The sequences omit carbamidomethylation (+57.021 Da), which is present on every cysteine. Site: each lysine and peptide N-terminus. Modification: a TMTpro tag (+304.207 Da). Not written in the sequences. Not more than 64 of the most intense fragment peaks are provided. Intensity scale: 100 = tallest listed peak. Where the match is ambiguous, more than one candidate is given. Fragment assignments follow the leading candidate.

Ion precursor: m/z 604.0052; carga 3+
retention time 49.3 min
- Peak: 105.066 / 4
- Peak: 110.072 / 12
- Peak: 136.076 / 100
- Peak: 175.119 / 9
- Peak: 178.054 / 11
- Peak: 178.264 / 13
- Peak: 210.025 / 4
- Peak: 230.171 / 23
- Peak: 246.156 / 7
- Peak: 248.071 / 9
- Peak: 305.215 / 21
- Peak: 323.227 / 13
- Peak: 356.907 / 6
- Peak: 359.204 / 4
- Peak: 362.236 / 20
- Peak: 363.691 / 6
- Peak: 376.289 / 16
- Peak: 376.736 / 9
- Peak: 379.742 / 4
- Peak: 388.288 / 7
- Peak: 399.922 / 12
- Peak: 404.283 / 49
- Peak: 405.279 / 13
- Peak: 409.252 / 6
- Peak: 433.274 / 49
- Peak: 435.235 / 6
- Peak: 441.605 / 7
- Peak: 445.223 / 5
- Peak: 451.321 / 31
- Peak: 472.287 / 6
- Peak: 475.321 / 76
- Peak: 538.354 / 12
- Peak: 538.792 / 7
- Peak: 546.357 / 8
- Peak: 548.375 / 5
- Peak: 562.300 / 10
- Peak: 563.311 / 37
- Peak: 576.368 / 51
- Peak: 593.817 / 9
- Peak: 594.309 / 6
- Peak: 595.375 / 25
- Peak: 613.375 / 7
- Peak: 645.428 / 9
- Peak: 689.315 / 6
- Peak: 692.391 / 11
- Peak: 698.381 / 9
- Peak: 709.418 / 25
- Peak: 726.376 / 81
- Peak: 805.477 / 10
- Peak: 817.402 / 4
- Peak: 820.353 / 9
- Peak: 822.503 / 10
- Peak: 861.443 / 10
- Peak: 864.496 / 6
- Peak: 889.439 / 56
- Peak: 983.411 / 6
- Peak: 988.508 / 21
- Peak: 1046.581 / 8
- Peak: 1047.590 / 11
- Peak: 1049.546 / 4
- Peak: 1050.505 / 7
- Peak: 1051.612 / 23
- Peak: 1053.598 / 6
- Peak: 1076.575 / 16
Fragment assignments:
y1 +K	451.321
y2 +S	538.354
y3 +G	595.375
y4 +N	709.418
y5 +L	822.503
b3 +SGN	563.311
b4 +Y	726.376
b5 +Y	889.439
b6 +V	988.508
y4-NH3	692.391
y5-NH3	805.477
a4	698.381
a5	861.443
imm(Y)	136.076
intact tag	305.215
Sequences that fit:
#1 SGNYYVLNGSK (confidence 0.99)
Mods: only the fixed ones; Intensity explained: 42%; Bonds covered: 8 of 10; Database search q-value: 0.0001; Precursor neutral mass: 1808.994 Da; Order taken from the database: S1-N3

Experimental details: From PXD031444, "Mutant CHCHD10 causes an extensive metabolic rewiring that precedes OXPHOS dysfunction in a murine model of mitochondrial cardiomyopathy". In terms of species, the sample is from Mus musculus. Sample details: material: heart. Digest: trypsin. MS/MS on Orbitrap Fusion Lumos, fragmentation by HCD.